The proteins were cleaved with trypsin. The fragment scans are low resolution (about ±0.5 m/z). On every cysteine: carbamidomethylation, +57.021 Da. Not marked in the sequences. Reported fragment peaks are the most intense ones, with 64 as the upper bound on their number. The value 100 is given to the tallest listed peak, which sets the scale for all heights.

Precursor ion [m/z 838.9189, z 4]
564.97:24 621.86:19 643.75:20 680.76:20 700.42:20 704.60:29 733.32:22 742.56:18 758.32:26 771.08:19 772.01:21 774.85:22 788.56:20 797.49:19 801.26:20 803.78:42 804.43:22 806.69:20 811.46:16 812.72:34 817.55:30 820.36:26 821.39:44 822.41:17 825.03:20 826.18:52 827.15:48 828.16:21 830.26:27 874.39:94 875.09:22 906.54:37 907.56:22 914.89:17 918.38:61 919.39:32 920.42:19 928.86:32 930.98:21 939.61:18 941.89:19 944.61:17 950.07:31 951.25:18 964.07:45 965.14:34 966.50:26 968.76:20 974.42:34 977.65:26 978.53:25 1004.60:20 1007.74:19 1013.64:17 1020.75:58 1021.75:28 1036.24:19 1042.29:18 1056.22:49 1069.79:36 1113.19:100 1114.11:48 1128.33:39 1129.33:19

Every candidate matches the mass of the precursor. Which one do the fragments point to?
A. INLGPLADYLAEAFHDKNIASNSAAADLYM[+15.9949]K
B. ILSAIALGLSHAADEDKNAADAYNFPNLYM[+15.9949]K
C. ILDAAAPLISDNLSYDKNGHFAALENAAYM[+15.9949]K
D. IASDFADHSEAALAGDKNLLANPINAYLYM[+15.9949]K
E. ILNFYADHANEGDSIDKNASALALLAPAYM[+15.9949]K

D, i.e. IASDFADHSEAALAGDKNLLANPINAYLYM[+15.9949]K. Series b and y, matched ions: 10 for A, 8 for B, 9 for C, 25 for D and 7 for E.

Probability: 99%
Annotation:
700.42: b14++
733.32: y5
804.43: y6
812.72: b24+++
874.39: b26+++
918.38: y7
919.39: y7 isotope
964.07: b19++
977.65: y17++
1020.75: b20++ or b29+++
1056.22: b21++
1069.79: y19++ or b30+++
1113.19: b22++
1128.33: y9
1129.33: y9 isotope